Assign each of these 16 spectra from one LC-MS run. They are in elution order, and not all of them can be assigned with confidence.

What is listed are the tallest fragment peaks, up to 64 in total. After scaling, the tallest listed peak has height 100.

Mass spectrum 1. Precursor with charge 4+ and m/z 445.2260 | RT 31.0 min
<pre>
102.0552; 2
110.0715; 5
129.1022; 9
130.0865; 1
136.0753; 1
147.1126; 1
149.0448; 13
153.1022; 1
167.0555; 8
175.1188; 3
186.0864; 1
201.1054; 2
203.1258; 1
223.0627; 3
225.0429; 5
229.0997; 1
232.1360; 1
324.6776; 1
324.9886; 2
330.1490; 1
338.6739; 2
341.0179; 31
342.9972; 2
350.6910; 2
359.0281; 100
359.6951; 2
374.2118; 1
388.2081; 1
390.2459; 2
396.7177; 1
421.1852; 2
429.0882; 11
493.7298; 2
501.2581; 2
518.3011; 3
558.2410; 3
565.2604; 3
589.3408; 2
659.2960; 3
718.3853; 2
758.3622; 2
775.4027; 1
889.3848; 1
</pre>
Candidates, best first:
1) KELHGQVPMVTHC(+57.02)NK 0.90
PTMs: carbamidomethylation on C13; Calculated monoisotopic mass: 1776.8763 Da; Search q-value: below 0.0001; Protein match: Cleavage and polyadenylation specificity factor subunit 6 (DPMN_012475, A0A9D4N3H5)
Peak annotations: [(102.0552, "imm(E)"), (110.0715, "imm(H)"), (129.1022, "y1-H2O"), (130.0865, "y1-NH3"), (147.1126, "y1"), (330.1490, "y5++"), (338.6739, "b6-NH3++"), (388.2081, "b7-NH3++"), (396.7177, "b7++"), (421.1852, "y3"), (493.7298, "y8++"), (558.2410, "y4"), (659.2960, "y5"), (758.3622, "y6"), (775.4027, "b7-NH3"), (889.3848, "y7")]

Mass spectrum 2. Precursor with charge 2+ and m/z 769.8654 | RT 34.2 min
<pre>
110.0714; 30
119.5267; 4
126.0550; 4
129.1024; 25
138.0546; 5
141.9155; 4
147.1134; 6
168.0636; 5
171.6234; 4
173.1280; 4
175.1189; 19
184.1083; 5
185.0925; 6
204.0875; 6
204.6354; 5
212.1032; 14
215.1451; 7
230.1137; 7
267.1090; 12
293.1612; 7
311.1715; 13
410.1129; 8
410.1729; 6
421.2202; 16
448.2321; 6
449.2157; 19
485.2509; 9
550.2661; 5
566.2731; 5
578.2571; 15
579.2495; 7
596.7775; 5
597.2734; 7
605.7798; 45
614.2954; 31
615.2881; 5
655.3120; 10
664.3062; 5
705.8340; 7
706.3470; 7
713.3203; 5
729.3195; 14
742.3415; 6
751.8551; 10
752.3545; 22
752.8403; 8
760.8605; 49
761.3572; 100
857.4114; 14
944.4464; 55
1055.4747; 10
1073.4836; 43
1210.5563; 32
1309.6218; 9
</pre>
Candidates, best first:
1) QTVHESKDEYFR 0.99
PTMs: none; Calculated monoisotopic mass: 1537.7161 Da; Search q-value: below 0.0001; Protein match: EF-hand domain-containing protein 1 (DPMN_021680, A0A9D4NPK1)
Peak annotations: [(110.0714, "imm(H)"), (175.1189, "y1"), (212.1032, "b2-H2O"), (230.1137, "b2"), (267.1090, "internal-HE"), (311.1715, "b3-H2O"), (448.2321, "b4-H2O"), (449.2157, "b4-NH3"), (485.2509, "y3"), (578.2571, "b5-NH3"), (596.7775, "y9-H2O++"), (597.2734, "y4-NH3"), (605.7798, "y9++"), (614.2954, "y4"), (655.3120, "y10++"), (664.3062, "b6-H2O"), (705.8340, "y11++"), (729.3195, "y5"), (760.8605, "precursor-H2O++"), (761.3572, "precursor-NH3++"), (857.4114, "y6"), (944.4464, "y7"), (1055.4747, "y8-H2O"), (1073.4836, "y8"), (1210.5563, "y9"), (1309.6218, "y10")]

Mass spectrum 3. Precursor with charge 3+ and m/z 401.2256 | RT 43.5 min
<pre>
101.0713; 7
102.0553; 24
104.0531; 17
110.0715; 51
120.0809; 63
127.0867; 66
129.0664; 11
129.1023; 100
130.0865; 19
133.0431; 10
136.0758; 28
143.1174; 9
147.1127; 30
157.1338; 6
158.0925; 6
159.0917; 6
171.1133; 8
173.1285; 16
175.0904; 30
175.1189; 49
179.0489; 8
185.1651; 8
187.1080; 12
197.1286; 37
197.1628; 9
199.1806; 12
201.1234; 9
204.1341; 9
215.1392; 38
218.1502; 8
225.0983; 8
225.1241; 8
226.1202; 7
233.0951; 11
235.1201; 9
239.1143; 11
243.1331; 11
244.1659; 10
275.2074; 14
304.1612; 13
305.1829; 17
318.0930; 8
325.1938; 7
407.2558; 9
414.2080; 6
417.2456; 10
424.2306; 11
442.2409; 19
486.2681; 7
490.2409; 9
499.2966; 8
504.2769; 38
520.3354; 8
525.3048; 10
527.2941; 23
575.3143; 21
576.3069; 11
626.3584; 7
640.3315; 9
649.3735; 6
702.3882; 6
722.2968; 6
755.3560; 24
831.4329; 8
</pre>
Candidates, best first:
1) KIEEFIHTGK 0.99
PTMs: none; Calculated monoisotopic mass: 1200.6503 Da; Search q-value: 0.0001; Protein match: DNA polymerase (DPMN_029946, A0A9D4M004)
Peak annotations: [(102.0553, "imm(E)"), (110.0715, "imm(H)"), (120.0809, "imm(F)"), (129.1023, "y1-H2O"), (130.0865, "y1-NH3"), (147.1127, "y1"), (187.1080, "y2-NH3"), (204.1341, "y2"), (305.1829, "y3"), (424.2306, "y4-H2O"), (442.2409, "y4"), (702.3882, "y6"), (831.4329, "y7")]
Probable co-eluting peptide: RHIIESC(+57.02)EASLER/4 at m/z 400.70, with y1 175.1189, y2 304.1612, y3 417.2456, y4 504.2769, b4 520.3354, y5 575.3143, b5 649.3735

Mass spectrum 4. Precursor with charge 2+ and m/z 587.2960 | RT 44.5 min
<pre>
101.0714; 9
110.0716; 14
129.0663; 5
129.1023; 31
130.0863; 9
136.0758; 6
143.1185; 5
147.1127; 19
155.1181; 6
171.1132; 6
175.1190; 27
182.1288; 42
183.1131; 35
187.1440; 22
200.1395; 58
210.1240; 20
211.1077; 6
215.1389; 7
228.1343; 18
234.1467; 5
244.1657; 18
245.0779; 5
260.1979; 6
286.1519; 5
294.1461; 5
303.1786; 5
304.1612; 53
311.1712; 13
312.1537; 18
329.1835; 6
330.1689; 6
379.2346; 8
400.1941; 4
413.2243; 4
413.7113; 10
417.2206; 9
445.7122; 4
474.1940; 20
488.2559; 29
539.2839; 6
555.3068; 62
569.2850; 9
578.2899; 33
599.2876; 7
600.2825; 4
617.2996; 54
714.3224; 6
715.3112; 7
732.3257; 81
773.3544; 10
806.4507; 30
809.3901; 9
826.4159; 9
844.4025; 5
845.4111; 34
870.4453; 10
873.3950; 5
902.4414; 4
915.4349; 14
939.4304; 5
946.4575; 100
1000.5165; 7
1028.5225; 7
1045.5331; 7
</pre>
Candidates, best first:
1) QVTLDEANQR 0.99
PTMs: none; Calculated monoisotopic mass: 1172.5786 Da; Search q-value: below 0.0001; Protein match: small monomeric GTPase (DPMN_059928, A0A9D4C4B5)
Peak annotations: [(101.0714, "a1"), (175.1190, "y1"), (187.1440, "internal-TL-CO"), (200.1395, "a2"), (210.1240, "b2-H2O"), (211.1077, "b2-NH3"), (215.1389, "internal-TL"), (228.1343, "b2"), (245.0779, "internal-DE"), (286.1519, "y2-NH3"), (303.1786, "y2"), (311.1712, "b3-H2O"), (312.1537, "b3-NH3"), (329.1835, "b3"), (330.1689, "internal-TLD"), (400.1941, "y3-NH3"), (417.2206, "y3"), (488.2559, "y4"), (539.2839, "b5-H2O"), (578.2899, "precursor-H2O++"), (599.2876, "y5-H2O"), (617.2996, "y5"), (714.3224, "y6-H2O"), (732.3257, "y6"), (845.4111, "y7"), (946.4575, "y8"), (1045.5331, "y9")]

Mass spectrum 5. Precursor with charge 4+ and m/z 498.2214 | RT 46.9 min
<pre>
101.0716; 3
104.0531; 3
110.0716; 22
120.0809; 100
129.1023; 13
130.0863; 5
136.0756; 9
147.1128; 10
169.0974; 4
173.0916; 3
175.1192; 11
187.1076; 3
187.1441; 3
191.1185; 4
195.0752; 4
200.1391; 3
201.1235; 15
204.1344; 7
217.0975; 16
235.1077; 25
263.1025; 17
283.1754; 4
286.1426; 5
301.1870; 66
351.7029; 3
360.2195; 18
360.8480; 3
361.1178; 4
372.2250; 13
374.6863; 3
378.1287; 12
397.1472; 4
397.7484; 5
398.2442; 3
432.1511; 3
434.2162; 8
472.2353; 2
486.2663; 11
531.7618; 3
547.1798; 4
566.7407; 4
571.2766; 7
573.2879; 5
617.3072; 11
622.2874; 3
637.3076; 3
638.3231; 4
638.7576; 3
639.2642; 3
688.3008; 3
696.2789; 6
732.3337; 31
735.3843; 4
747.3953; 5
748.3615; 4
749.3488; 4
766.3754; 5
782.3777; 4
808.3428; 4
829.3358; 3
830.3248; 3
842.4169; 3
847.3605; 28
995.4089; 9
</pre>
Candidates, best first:
1) NPNNC(+57.02)FYHTTAVHC(+57.02)VR 0.90
PTMs: carbamidomethylation on C5 and carbamidomethylation on C14; Calculated monoisotopic mass: 1988.8734 Da; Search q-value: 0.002
Peak annotations: [(110.0716, "imm(H)"), (120.0809, "imm(F)"), (136.0756, "imm(Y)"), (175.1192, "y1"), (195.0752, "b2-NH3"), (286.1426, "y4++"), (360.8480, "y9+++"), (434.2162, "y3"), (472.2353, "y8++"), (531.7618, "y9-H2O++"), (571.2766, "y4"), (842.4169, "y7")]

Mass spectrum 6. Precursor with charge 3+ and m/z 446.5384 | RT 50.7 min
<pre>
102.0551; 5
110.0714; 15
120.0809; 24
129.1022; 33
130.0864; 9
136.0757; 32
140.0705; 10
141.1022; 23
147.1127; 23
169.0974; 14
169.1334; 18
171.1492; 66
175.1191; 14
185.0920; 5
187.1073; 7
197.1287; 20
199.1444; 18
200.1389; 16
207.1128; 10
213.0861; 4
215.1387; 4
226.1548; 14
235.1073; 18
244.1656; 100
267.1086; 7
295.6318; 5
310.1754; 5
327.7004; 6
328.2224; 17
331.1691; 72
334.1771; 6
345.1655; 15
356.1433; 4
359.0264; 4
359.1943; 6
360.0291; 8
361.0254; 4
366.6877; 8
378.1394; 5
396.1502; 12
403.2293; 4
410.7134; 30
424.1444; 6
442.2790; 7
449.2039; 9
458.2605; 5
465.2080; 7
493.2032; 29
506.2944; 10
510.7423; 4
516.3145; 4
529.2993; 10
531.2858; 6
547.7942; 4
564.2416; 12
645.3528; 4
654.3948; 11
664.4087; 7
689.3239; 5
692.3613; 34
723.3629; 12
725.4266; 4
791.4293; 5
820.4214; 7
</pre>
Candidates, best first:
1) ETSDFDHPVYK 0.90
PTMs: none; Calculated monoisotopic mass: 1336.5935 Da; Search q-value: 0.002; Protein match: Tetratricopeptide SHNi-TPR domain-containing protein (DPMN_192605, A0A9D3Y3S3)
Peak annotations: [(102.0551, "a1"), (110.0714, "imm(H)"), (120.0809, "imm(F)"), (129.1022, "y1-H2O"), (130.0864, "y1-NH3"), (136.0757, "imm(Y)"), (147.1127, "y1"), (213.0861, "b2-H2O"), (310.1754, "y2"), (506.2944, "y4"), (510.7423, "y8++")]

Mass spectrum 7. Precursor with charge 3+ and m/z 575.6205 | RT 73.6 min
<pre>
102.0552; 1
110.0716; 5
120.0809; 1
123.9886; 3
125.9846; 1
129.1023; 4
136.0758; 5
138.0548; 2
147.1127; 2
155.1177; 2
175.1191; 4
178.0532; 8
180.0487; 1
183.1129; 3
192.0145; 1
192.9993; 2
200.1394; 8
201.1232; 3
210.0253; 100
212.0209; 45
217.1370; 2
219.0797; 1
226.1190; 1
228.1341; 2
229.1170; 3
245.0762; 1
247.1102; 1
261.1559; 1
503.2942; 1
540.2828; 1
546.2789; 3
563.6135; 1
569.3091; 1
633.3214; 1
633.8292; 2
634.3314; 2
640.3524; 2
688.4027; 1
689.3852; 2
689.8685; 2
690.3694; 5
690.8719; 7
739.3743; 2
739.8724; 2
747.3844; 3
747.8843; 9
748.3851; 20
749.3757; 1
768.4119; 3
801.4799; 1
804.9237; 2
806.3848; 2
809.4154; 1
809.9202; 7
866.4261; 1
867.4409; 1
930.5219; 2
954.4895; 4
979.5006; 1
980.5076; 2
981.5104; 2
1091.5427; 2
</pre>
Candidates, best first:
1) IDEYLHWQHLNTR 0.90
PTMs: none; Calculated monoisotopic mass: 1723.8431 Da; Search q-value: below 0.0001
Peak annotations: [(102.0552, "imm(E)"), (110.0716, "imm(H)"), (136.0758, "imm(Y)"), (175.1191, "y1"), (201.1232, "a2"), (229.1170, "b2"), (503.2942, "y4"), (546.2789, "y8++"), (640.3524, "y5"), (739.8724, "y11-H2O++"), (768.4119, "y6"), (806.3848, "y12++"), (954.4895, "y7"), (1091.5427, "y8")]

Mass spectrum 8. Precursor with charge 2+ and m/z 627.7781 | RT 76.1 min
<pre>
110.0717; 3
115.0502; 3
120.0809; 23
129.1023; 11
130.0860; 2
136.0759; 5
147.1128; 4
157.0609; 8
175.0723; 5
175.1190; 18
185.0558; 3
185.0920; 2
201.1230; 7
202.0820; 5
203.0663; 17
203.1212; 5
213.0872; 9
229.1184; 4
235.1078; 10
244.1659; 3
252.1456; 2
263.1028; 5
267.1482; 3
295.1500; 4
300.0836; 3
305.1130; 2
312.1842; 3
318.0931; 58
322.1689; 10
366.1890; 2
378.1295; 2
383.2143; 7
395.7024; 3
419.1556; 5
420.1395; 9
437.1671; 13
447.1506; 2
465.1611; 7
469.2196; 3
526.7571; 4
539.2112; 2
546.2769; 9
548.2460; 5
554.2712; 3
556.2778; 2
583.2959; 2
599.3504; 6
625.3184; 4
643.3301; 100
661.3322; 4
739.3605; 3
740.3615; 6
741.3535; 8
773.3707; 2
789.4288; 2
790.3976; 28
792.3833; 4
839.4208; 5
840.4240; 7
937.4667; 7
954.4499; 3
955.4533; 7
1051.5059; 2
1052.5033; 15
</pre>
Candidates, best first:
1) SDDFFPYAHR 0.99
PTMs: none; Calculated monoisotopic mass: 1253.5465 Da; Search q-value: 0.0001; Protein match: Uncharacterized protein (DPMN_024223, A0A9D4LPC5)
Peak annotations: [(110.0717, "imm(H)"), (120.0809, "imm(F)"), (136.0759, "imm(Y)"), (175.0723, "a2"), (175.1190, "y1"), (185.0558, "b2-H2O"), (203.0663, "b2"), (235.1078, "internal-YA"), (263.1028, "internal-DF"), (295.1500, "y2-NH3"), (300.0836, "b3-H2O"), (318.0931, "b3"), (322.1689, "y5++"), (366.1890, "y3-NH3"), (378.1295, "internal-DDF"), (383.2143, "y3"), (395.7024, "y6++"), (437.1671, "a4"), (447.1506, "b4-H2O"), (465.1611, "b4"), (469.2196, "internal-PYAH"), (546.2769, "y4"), (643.3301, "y5"), (773.3707, "y6-NH3"), (790.3976, "y6"), (937.4667, "y7"), (1052.5033, "y8")]

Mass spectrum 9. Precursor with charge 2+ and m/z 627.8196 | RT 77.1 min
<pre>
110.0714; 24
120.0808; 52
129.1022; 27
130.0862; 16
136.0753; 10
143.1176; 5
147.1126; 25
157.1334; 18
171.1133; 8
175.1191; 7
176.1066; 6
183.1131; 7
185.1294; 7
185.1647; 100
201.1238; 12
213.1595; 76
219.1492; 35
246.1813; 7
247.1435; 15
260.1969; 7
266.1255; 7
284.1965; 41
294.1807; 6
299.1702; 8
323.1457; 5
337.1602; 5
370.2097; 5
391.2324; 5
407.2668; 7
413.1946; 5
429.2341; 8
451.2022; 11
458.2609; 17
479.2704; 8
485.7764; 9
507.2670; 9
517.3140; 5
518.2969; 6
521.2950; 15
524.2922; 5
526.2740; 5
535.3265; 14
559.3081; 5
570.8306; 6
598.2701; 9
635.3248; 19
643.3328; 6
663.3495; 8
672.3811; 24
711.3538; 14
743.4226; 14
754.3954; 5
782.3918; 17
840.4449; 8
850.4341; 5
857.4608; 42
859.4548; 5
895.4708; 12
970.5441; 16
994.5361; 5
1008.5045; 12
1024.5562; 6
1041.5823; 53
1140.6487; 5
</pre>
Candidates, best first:
1) FVASSGFTPDVK 0.99
PTMs: none; Calculated monoisotopic mass: 1253.6292 Da; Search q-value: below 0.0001
Peak annotations: [(120.0808, "imm(F)"), (129.1022, "y1-H2O"), (130.0862, "y1-NH3"), (147.1126, "y1"), (219.1492, "a2"), (246.1813, "y2"), (247.1435, "b2"), (458.2609, "y4"), (559.3081, "y5"), (850.4341, "y8"), (1008.5045, "y10")]
Probable co-eluting peptide: IVAINAHQFLK/2 at m/z 627.37, with b2 213.1595, y2 260.1969, b3 284.1965, y3 407.2668, y4 535.3265, y5 672.3811, y6 743.4226, y7 857.4608, y8 970.5441, y9 1041.5823, y10 1140.6487

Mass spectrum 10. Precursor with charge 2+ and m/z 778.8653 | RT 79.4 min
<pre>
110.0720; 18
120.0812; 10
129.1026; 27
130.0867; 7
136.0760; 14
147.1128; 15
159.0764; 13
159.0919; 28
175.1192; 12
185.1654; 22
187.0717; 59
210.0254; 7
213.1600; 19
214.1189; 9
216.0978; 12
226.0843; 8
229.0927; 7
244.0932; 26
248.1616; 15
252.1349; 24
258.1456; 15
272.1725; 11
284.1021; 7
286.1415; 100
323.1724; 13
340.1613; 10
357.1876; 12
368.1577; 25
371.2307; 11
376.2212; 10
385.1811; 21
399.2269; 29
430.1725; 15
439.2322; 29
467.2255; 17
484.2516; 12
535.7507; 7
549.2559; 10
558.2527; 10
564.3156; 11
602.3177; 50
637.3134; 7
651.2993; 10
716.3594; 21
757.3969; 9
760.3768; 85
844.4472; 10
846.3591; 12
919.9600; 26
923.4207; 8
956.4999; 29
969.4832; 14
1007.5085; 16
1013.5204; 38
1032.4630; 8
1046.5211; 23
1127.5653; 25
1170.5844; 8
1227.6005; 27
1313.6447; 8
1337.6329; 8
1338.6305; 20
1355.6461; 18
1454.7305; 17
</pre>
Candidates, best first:
1) NEWNGPVPNYNPR 0.99
PTMs: none; Calculated monoisotopic mass: 1555.7168 Da; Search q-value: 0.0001
Peak annotations: [(136.0760, "imm(Y)"), (159.0919, "imm(W)"), (175.1192, "y1"), (216.0978, "a2"), (226.0843, "b2-H2O"), (244.0932, "b2"), (272.1725, "y2"), (430.1725, "b3"), (760.3768, "y6"), (956.4999, "y8"), (1013.5204, "y9"), (1127.5653, "y10"), (1313.6447, "y11")]

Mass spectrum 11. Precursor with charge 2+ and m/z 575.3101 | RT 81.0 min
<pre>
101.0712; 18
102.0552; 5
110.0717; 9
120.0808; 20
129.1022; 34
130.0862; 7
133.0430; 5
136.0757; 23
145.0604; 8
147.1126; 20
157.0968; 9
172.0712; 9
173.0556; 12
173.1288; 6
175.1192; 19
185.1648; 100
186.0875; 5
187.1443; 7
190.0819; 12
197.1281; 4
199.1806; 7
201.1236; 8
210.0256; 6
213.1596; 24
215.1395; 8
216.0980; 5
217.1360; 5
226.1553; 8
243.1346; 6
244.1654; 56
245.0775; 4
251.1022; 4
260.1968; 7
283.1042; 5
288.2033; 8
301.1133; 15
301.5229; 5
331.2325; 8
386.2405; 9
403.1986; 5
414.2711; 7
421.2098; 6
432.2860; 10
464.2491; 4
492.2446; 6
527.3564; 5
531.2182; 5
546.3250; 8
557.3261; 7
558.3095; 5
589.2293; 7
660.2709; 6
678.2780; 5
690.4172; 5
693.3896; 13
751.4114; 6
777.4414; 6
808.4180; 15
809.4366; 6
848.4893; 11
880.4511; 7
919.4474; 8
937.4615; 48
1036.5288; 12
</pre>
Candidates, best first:
1) LVEDFNTALK 0.99
PTMs: none; Calculated monoisotopic mass: 1148.6077 Da; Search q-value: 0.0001; Protein match: Biogenesis of lysosome-related organelles complex 1 subunit 1 (DPMN_062742, A0A9D4C983)
Peak annotations: [(102.0552, "imm(E)"), (120.0808, "imm(F)"), (129.1022, "y1-H2O"), (130.0862, "y1-NH3"), (147.1126, "y1"), (185.1648, "a2"), (213.1596, "b2"), (216.0980, "internal-NT"), (245.0775, "internal-ED"), (260.1968, "y2"), (331.2325, "y3"), (414.2711, "y4-H2O"), (432.2860, "y4"), (546.3250, "y5"), (693.3896, "y6"), (808.4180, "y7"), (919.4474, "y8-H2O"), (937.4615, "y8"), (1036.5288, "y9")]

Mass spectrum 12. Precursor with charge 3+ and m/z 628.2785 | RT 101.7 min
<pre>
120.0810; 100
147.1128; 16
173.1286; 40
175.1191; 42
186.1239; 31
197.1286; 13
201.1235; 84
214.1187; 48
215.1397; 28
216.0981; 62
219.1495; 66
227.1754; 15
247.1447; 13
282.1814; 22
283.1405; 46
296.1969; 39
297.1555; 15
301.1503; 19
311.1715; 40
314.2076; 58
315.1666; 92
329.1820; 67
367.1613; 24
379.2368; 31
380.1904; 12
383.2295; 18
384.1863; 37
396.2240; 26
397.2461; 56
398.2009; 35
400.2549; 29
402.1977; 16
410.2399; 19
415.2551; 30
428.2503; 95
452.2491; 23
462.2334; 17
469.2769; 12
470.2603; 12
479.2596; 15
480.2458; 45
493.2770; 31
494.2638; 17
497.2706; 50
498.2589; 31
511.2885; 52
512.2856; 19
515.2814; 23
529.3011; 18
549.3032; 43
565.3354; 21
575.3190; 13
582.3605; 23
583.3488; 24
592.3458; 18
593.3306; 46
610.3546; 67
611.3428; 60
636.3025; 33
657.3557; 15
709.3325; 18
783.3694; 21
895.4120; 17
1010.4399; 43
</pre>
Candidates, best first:
1) NDFNHELTEFGMDSVK 0.60
Peak annotations: [(120.0810, "imm(F)"), (147.1128, "y1"), (636.3025, "y6"), (783.3694, "y7")]

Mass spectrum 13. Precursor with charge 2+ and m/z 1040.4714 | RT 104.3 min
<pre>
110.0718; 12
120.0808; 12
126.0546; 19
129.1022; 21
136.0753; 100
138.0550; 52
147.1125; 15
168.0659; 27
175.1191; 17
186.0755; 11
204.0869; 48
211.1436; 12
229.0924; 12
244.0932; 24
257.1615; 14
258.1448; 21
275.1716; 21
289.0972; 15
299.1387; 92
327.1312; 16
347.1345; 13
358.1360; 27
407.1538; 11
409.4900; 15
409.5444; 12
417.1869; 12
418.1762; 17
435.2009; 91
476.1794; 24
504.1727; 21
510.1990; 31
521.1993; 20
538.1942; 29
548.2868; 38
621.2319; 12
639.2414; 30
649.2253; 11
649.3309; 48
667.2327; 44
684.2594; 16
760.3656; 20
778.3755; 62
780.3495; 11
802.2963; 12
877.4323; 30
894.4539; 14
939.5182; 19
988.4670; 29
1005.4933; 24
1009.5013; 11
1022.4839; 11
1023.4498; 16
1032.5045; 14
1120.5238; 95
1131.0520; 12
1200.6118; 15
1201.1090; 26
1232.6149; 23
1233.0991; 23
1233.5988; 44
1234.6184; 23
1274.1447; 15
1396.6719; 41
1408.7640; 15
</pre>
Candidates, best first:
1) YYGGNEYIDQVETLC(+57.02)QK 0.99
PTMs: carbamidomethylation on C15; Calculated monoisotopic mass: 2078.9255 Da; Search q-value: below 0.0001; Protein match: Serine hydroxymethyltransferase (DPMN_127942, A0A9D4JZN4)
Peak annotations: [(129.1022, "y1-H2O"), (136.0753, "imm(Y)"), (147.1125, "y1"), (229.0924, "internal-GGN"), (244.0932, "internal-NE"), (257.1615, "y2-H2O"), (258.1448, "y2-NH3"), (275.1716, "y2"), (289.0972, "internal-C(+57.02)Q"), (299.1387, "a2"), (327.1312, "b2"), (358.1360, "internal-GGNE"), (407.1538, "internal-NEY"), (417.1869, "y3-H2O"), (418.1762, "y3-NH3"), (435.2009, "y3"), (538.1942, "b5-NH3"), (548.2868, "y4"), (649.3309, "y5"), (667.2327, "b6-NH3"), (684.2594, "b6"), (760.3656, "y6-H2O"), (778.3755, "y6"), (877.4323, "y7"), (988.4670, "y8-NH3"), (1005.4933, "y8"), (1120.5238, "y9"), (1233.5988, "y10"), (1396.6719, "y11")]

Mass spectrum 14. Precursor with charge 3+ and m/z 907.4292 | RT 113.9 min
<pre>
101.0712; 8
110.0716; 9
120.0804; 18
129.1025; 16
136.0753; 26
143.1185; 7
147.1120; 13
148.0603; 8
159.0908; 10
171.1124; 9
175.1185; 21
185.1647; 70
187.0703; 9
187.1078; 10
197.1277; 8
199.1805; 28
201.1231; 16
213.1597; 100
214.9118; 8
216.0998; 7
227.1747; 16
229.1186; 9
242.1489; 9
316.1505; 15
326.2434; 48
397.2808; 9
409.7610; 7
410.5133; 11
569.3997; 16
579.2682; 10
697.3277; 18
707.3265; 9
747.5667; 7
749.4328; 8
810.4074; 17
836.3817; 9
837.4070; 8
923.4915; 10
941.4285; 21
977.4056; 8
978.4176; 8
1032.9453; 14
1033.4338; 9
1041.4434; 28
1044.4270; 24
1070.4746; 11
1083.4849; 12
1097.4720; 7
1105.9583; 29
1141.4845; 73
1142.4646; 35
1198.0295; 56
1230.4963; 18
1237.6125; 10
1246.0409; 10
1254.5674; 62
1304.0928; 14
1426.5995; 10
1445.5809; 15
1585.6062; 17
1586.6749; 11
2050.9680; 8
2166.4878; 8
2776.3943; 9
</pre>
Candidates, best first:
1) IVIIAEQRPDC(+57.02)PEEESFQWMSR 0.99
PTMs: carbamidomethylation on C11; Calculated monoisotopic mass: 2719.2734 Da; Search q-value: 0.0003; Protein match: DMAP1-binding domain-containing protein (DPMN_172146, A0A9D4E2E3)
Peak annotations: [(101.0712, "imm(Q)"), (120.0804, "imm(F)"), (159.0908, "imm(W)"), (175.1185, "y1"), (185.1647, "a2"), (199.1805, "internal-II-CO"), (213.1597, "b2"), (227.1747, "internal-II"), (326.2434, "b3"), (397.2808, "internal-VIIA"), (579.2682, "y4"), (707.3265, "y5"), (836.3817, "y6-H2O"), (941.4285, "y7"), (977.4056, "y15++"), (1032.9453, "y16-NH3++"), (1041.4434, "y16++"), (1070.4746, "y8"), (1105.9583, "y17++"), (1141.4845, "y18++"), (1198.0295, "y19++"), (1246.0409, "y20-NH3++"), (1254.5674, "y20++"), (1304.0928, "y21++")]

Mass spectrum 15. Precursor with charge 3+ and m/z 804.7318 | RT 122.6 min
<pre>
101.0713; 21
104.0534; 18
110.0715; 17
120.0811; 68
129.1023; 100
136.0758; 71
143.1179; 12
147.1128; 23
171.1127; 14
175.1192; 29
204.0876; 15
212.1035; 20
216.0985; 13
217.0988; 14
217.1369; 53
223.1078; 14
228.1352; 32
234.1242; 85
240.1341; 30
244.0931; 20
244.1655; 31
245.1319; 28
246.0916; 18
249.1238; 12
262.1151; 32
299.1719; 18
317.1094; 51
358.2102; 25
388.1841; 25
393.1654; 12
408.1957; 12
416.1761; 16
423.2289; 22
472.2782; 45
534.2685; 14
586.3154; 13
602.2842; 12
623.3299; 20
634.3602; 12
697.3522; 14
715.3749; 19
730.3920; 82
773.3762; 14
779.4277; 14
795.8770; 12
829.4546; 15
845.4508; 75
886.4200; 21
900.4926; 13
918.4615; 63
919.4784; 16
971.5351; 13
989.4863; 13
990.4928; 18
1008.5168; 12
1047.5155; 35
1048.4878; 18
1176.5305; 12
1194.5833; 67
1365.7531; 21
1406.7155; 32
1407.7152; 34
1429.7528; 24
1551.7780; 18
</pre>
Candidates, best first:
1) NFMNEIEKPMGLYPNYINPK 0.90
PTMs: none; Calculated monoisotopic mass: 2411.1654 Da; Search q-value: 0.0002; Protein match: alpha-1,2-Mannosidase (DPMN_045104, A0A9D4D5M2)
Peak annotations: [(104.0534, "imm(M)"), (120.0811, "imm(F)"), (129.1023, "y1-H2O"), (136.0758, "imm(Y)"), (147.1128, "y1"), (234.1242, "a2"), (244.1655, "y2"), (262.1151, "b2"), (358.2102, "y3"), (423.2289, "y7++"), (634.3602, "y5"), (845.4508, "y7"), (1008.5168, "y8"), (1406.7155, "y12"), (1407.7152, "y12 isotope")]
Probable co-eluting peptide: GSQGDISVLKPTLM(+15.99)AAVPVIMDR/3 at m/z 805.43, with y1 175.1192, y4 534.2685, y6 730.3920, y8 900.4926, y9 971.5351, y13 1429.7528

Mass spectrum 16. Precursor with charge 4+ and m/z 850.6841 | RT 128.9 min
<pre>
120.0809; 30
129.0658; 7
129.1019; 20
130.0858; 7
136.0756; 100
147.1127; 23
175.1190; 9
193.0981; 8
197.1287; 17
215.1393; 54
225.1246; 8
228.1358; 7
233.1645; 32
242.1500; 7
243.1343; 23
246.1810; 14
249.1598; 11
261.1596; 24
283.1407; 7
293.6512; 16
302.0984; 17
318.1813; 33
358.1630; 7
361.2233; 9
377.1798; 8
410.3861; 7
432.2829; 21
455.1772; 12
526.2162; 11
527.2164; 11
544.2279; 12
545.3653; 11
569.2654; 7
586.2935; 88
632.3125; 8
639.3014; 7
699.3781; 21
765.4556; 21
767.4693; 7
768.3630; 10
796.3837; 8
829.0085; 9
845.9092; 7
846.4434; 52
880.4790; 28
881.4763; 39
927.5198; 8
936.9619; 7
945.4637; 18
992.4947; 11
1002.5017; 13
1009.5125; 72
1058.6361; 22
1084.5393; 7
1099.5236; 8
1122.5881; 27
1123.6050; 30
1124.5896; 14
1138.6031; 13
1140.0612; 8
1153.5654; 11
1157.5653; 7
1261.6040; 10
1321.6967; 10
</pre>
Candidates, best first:
1) IFGAPGVEWTGQHKEDVQVAQLYFLPEQGR 0.90
PTMs: none; Calculated monoisotopic mass: 3398.7048 Da; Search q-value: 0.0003; Protein match: Lethal giant larvae homologue 2 domain-containing protein (DPMN_035225, A0A9D4RMQ0)
Peak annotations: [(120.0809, "imm(F)"), (129.0658, "internal-GA"), (136.0756, "imm(Y)"), (175.1190, "y1"), (228.1358, "internal-VQ"), (233.1645, "a2"), (242.1500, "internal-QL"), (261.1596, "b2"), (283.1407, "internal-GAPG"), (293.6512, "y5++"), (318.1813, "b3"), (569.2654, "y5-NH3"), (586.2935, "y5"), (699.3781, "y6"), (846.4434, "y7"), (1009.5125, "y8"), (1122.5881, "y9"), (1321.6967, "y11")]

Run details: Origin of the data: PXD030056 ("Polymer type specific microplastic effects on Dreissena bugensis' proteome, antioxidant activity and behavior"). The analysed material came from Dreissena rostriformis bugensis. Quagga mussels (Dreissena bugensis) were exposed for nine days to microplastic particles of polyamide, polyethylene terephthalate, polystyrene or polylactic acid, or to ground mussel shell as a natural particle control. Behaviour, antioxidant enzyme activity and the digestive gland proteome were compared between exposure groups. Sample conditions: material: digestive gland. Proteolytic enzyme: trypsin. The mass spectrometer was Q Exactive HF-X.